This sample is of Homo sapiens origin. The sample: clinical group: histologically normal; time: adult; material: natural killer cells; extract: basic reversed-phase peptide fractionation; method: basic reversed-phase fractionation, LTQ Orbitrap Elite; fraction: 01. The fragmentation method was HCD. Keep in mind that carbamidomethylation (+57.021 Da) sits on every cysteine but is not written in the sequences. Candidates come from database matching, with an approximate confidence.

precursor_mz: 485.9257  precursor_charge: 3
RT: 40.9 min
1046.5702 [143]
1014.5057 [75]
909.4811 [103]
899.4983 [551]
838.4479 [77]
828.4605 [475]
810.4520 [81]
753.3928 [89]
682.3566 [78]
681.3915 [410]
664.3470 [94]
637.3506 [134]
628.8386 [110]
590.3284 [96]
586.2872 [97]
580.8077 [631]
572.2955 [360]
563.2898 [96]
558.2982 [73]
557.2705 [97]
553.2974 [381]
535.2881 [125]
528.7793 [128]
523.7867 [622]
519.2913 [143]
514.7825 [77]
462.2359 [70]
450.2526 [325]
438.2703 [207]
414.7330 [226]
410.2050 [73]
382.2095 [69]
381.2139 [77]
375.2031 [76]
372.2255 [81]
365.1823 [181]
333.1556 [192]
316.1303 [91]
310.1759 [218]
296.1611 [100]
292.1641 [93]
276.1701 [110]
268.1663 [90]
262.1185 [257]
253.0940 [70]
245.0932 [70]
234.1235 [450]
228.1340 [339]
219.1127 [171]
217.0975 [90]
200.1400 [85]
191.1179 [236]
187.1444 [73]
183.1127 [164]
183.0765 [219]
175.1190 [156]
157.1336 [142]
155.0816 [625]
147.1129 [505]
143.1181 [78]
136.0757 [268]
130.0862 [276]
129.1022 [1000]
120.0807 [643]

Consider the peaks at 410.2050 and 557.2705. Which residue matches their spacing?
The gap comes to 147.0655. The residue that fits is phenylalanine (F), residue mass 147.0684.

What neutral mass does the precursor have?
1454.755 Da, obtained as 3 × (m/z − 1.00728).

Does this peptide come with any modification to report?
Yes, modified as follows: cyclisation to pyroglutamate on the N-terminus.

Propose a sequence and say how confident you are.
(-17.03)-QALNFAFKDKYK
Match confidence: almost certain, 99%

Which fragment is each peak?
[(147.1129, "y1"), (310.1759, "y2"), (438.2703, "y3"), (553.2974, "y4"), (681.3915, "y5"), (828.4605, "y6"), (414.7330, "y6++"), (899.4983, "y7"), (450.2526, "y7++"), (1046.5702, "y8"), (523.7867, "y8++"), (580.8077, "y9++"), (637.3506, "y10++"), (183.0765, "b2"), (296.1611, "b3"), (410.2050, "b4"), (557.2705, "b5"), (129.1022, "y1-H2O"), (130.0862, "y1-NH3"), (292.1641, "y2-H2O"), (535.2881, "y4-H2O"), (810.4520, "y6-H2O"), (514.7825, "y8-H2O++"), (572.2955, "y9-NH3++"), (628.8386, "y10-NH3++"), (155.0816, "a2"), (268.1663, "a3"), (382.2095, "a4"), (191.1179, "int(FA-CO)"), (200.1400, "int(LN-CO)"), (219.1127, "int(FA)"), (228.1340, "int(LN)"), (234.1235, "int(NF-CO)"), (262.1185, "int(NF)"), (276.1701, "int(FK)"), (333.1556, "int(NFA)"), (372.2255, "int(KDK)"), (375.2031, "int(LNF)"), (462.2359, "int(AFKD)"), (519.2913, "int(FKDK)"), (120.0807, "F immonium"), (136.0757, "Y immonium")]

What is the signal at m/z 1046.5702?
It is y8 at m/z 1046.5702: the last 8 residues (FAFKDKYK), charge 1+.

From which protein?
ADP/ATP translocase 1 (SLC25A4, P12235), residues 85 to 96 (other genes whose proteins hold it: 3).